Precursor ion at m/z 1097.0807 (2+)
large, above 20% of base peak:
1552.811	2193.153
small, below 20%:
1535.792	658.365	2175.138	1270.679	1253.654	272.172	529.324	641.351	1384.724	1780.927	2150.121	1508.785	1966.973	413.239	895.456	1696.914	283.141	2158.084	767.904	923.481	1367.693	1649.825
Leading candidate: ILGELDPANPVTSLDETRPR
P(correct): 90%
Formula: C94H157N27O33
Monoisotopic mass: 2192.1437 Da
Explained intensity: 95%
Cleavages seen: 8 of 19
Protein match: Lysine--tRNA ligase (lysS, A0ABY3Z3N2)
Organism: Streptomyces rimosus
Measured neutral mass: 2192.147 Da
Labelled peaks: 272.172 is y2 | 283.141 is internal-PAN | 413.239 is b4 | 529.324 is y4 | 641.351 is b6 | 658.365 is y5 | 767.904 is y14-18^2+ | 923.481 is b9 | 1253.654 is y11-17 | 1270.679 is y11 | 1367.693 is y12-17 | 1384.724 is y12 | 1535.792 is b15 | 1552.811 is y14 | 1649.825 is y15-18 | 1780.927 is y16 | 1966.973 is y18 | 2193.153 is precursor

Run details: The biological source of the sample is Streptomyces rimosus subsp. rimosus. Sample conditions: material: cells. Proteolysis: trypsin. The mass spectrometer was Q Exactive HF. Where isotope peaks gave a fragment's charge, it was converted to its singly charged m/z.